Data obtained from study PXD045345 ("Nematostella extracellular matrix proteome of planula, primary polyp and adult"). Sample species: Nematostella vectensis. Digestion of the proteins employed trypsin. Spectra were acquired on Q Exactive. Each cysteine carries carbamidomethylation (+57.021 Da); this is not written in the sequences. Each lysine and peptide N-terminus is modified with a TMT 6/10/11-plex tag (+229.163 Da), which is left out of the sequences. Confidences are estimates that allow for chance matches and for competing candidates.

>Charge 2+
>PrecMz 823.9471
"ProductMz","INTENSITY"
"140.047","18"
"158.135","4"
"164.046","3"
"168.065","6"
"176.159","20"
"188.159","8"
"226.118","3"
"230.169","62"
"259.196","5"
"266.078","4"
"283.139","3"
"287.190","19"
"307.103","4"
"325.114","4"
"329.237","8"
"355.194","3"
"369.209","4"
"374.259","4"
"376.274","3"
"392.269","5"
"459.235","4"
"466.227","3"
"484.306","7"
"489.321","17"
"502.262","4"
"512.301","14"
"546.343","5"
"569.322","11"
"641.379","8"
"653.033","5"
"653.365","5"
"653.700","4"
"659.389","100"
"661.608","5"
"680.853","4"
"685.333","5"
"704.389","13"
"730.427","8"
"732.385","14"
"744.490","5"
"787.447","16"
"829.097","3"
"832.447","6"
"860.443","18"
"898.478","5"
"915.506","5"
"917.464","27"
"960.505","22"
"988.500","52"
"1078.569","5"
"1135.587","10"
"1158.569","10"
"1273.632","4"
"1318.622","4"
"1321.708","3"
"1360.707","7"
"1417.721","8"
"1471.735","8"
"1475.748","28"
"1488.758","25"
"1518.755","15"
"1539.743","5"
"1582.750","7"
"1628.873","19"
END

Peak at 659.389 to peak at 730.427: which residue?
Spacing 71.038 -> alanine (A), residue mass 71.037.

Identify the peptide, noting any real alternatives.
GPQGYQGAP(ox)GP(ox)K, probability 90%

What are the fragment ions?
internal-PQ (226.118); whole tag (230.169); a1 (259.196); internal-PQG (283.139); b1 (287.190); y1 (376.274); a3 (484.306); y2 (489.321); b3 (512.301); y3 (546.343); b4 (569.322); y4-18 (641.379); y4 (659.389); y11^2 (680.853); a5 (704.389); y5 (730.427); b5 (732.385); y6 (787.447); a6 (832.447); b6 (860.443); y7-17 (898.478); y7 (915.506); b7 (917.464); a8 (960.505); b8 (988.500); y8 (1078.569); y9 (1135.587); b10 (1158.569); y11 (1360.707)

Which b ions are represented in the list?
b1, b3, b4, b5, b6, b7, b8 and b10.